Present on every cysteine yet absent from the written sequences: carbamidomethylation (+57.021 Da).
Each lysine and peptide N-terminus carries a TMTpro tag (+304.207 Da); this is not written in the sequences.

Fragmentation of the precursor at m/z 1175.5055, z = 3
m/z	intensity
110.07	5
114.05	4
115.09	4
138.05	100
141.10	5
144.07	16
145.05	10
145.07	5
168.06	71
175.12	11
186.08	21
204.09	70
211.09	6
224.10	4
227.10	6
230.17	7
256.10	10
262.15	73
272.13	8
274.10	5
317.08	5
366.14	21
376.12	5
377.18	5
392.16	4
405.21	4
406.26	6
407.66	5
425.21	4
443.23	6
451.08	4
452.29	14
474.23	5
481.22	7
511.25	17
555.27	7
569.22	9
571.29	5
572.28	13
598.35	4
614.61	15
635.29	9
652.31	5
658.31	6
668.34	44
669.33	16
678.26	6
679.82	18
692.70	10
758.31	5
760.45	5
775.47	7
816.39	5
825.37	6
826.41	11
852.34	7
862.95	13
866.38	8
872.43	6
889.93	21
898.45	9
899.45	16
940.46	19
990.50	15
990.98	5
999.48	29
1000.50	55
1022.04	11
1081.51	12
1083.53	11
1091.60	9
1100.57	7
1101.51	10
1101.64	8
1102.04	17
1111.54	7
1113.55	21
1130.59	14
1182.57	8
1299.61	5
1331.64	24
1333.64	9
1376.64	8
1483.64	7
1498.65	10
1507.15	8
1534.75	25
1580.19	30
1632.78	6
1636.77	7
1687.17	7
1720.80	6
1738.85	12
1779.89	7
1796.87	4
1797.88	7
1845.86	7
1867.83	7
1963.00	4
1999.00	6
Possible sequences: {"FEN(HexNAc3Hex6Fuc1)QTGFPPPDSR as its M+1 isotope": 0.90}
PTMs: an N-glycan of composition HexNAc3Hex6Fuc1 on N3
Elemental formula: C140[13C]7H228N22[15N]2O74
Calculated mass: 3522.4991 Da
Cleavages seen: 8 of 12
Taxon: Homo sapiens
Precursor neutral mass: 3523.495 Da (M+1 peak)
Residues whose order the peaks leave open: E2-T5, G6-F7
Marked peaks: 175.12 (y1+), 262.15 (y2+), 377.18 (y3+), 474.23 (y4+), 571.29 (y5+), 668.34 (y6+), 872.43 (y8+), 452.29 (b1+), 1534.75 (b11+), 1083.53 (y10-H2O+), 1111.54 (b7-NH3+), 138.05 (oxonium HexNAc fragment), 144.07 (oxonium HexNAc fragment), 168.06 (oxonium HexNAc-2H2O), 186.08 (oxonium HexNAc-H2O), 204.09 (oxonium HexNAc), 366.14 (oxonium HexHexNAc), 898.45 (Y0++), 1101.51 (Y2++), 1182.57 (Y3++), 1999.00 (Y1+)

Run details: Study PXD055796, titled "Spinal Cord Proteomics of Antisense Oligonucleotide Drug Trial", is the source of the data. Species: Homo sapiens. The sample: run type: fraction series; material: spinal cord tissue; extract: high-pH reversed-phase peptide fraction; fraction: 55. The sample was digested using trypsin. The peptide ions were fragmented by HCD; the mass spectrometer was Orbitrap Astral.